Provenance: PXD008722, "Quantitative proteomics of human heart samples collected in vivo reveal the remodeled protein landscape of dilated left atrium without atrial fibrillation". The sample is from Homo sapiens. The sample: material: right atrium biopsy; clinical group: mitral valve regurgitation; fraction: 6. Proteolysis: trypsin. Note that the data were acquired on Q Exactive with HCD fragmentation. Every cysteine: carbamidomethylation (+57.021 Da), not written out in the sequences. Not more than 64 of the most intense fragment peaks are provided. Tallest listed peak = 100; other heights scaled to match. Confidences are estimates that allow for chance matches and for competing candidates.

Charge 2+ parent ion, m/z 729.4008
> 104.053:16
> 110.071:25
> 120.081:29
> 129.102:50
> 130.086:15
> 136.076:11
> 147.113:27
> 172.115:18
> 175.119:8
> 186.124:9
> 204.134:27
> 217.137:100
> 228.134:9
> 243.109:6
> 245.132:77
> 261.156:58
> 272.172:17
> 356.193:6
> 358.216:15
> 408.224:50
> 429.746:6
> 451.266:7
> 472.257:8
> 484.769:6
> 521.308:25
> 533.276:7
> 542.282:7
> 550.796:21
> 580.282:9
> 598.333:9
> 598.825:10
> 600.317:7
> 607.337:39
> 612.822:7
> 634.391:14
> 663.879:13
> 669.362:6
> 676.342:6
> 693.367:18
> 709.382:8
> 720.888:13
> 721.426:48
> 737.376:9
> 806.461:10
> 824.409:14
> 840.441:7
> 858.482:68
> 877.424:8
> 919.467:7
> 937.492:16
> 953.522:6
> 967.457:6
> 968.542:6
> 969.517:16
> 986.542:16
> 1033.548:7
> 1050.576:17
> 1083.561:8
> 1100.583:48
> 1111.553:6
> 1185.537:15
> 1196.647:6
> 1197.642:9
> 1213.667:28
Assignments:
104.053	M immonium
110.071	H immonium
120.081	F immonium
129.102	y1-H2O
130.086	y1-NH3
147.113	y1
186.124	y2-H2O
204.134	y2
217.137	a2
228.134	internal-LN
243.109	internal-NQ
245.132	b2
261.156	y3
356.193	internal-LNQ
358.216	b3
408.224	y4
429.746	y8^2+
451.266	internal-HSLL
472.257	b4
484.769	y9-H2O^2+
521.308	y5
542.282	y10-NH3^2+
550.796	y10^2+
598.333	y11-H2O^2+
598.825	y11-NH3^2+
600.317	b5
607.337	y11^2+
634.391	y6
663.879	y12^2+
709.382	a6
720.888	prec-NH3^2+
721.426	y7
737.376	b6
824.409	b7
858.482	y8
937.492	b8
969.517	y9-NH3
986.542	y9
1033.548	b9-NH3
1050.576	b9
1083.561	y10-NH3
1100.583	y10
1196.647	y11-NH3
1197.642	b10
1213.667	y11
Peptide: MLLNQHSLLFGGK [99%]
Mods: none
Calculated monoisotopic mass: 1456.7861 Da
Error: +0.7 ppm
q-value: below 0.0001
Source protein: [Pyruvate dehydrogenase (acetyl-transferring)] kinase isozyme 1, mitochondrial (PDK1, Q15118)
Protein positions: 193-205
Precursor neutral mass: 1456.787 Da